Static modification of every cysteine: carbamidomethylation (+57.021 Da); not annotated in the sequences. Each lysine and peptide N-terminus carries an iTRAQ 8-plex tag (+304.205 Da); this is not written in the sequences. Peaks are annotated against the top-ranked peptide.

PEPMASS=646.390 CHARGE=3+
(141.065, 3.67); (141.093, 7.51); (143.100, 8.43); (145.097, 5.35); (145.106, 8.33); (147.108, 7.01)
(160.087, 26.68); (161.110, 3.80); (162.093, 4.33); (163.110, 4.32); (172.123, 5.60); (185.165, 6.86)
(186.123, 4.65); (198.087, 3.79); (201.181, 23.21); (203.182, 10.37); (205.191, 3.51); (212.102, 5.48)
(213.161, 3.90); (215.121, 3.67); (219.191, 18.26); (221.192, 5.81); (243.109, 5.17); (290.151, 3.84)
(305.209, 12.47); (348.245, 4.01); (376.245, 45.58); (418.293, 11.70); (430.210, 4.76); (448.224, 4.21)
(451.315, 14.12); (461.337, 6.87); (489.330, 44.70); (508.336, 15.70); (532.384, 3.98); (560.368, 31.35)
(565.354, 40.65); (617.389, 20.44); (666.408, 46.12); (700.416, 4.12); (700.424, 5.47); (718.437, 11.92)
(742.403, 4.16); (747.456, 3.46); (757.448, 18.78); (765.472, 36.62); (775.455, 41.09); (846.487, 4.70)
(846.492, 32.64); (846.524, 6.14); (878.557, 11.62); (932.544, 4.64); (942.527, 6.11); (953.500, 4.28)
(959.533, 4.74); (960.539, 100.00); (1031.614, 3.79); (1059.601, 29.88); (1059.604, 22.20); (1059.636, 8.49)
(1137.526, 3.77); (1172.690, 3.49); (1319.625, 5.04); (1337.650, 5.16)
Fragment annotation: 960.539 (b8) | 666.408 (y4) | 376.245 (b1) | 489.330 (b2) | 775.455 (b6) | 565.354 (y3) | 765.472 (y5) | 846.492 (b7) | 560.368 (b3) | 1059.604 (b9) | 617.389 (b4) | 757.448 (b6-H2O) | 508.336 (y2) | 451.315 (y1) | 305.209 (intact tag) | 718.437 (b5) | 878.557 (y6) | 461.337 (a2) | 942.527 (b8-H2O) | 700.424 (b5-H2O) | 243.109 (int. GAN) | 932.544 (a8) | 1031.614 (a9) | 1172.690 (b10) | 747.456 (y5-H2O)
Likeliest peptide: AIAGTGANVIVTGGK [99%]
Formula: C71[13C]14H149N23[15N]2O25
Matched intensity: 67%
Cleavages seen: 14 of 14
Precursor neutral mass: 1936.148 Da
Residues the ladder does not order: none

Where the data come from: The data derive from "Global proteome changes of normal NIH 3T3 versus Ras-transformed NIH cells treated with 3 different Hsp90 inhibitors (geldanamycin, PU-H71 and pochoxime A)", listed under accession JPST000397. Taxonomy: Mus musculus. Recorded for this sample: material: cultured fibroblast cells; time: 24 h treatment; medium: DMEM with 10% fetal bovine serum; mixed in run: normal NIH-3T3 and Ras-transformed NIH-3T3 cells treated with vehicle (DMSO), geldanamycin, PU-H71 or pochoxime A. The digestion used trypsin. The data come from TripleTOF 5600.